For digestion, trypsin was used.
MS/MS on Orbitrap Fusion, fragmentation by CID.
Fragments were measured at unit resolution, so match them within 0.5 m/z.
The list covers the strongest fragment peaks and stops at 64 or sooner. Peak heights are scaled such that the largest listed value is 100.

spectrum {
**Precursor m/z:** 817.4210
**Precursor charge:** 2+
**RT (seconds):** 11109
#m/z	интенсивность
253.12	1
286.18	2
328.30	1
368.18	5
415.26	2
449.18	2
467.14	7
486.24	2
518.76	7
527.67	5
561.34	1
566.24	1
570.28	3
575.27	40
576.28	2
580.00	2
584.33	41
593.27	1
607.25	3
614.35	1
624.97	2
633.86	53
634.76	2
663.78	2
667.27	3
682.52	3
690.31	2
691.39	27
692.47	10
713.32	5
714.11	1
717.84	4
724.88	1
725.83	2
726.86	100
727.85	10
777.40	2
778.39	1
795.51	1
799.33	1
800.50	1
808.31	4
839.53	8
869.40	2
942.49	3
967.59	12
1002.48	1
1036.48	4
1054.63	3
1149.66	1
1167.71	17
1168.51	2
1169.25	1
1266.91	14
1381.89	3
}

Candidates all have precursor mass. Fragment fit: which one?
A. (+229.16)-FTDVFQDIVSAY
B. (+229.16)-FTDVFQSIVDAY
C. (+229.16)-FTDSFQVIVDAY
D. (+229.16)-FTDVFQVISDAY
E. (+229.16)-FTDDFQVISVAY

Option: B; peptide: (+229.16)-FTDVFQSIVDAY. Count the b and y ions that match: 9 for A, 15 for B, 9 for C, 11 for D and 3 for E.

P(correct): 0.99
Interpreted peaks:
m/z 368.18: y3
m/z 467.14: y4
m/z 575.27: b3-H2O
m/z 576.28: b3-H2O M+1
m/z 667.27: y6
m/z 692.47: b4
m/z 839.53: b5
m/z 942.49: y8
m/z 967.59: b6
m/z 1036.48: b7-H2O
m/z 1054.63: b7
m/z 1167.71: b8
m/z 1168.51: b8 M+1
m/z 1266.91: b9
m/z 1381.89: b10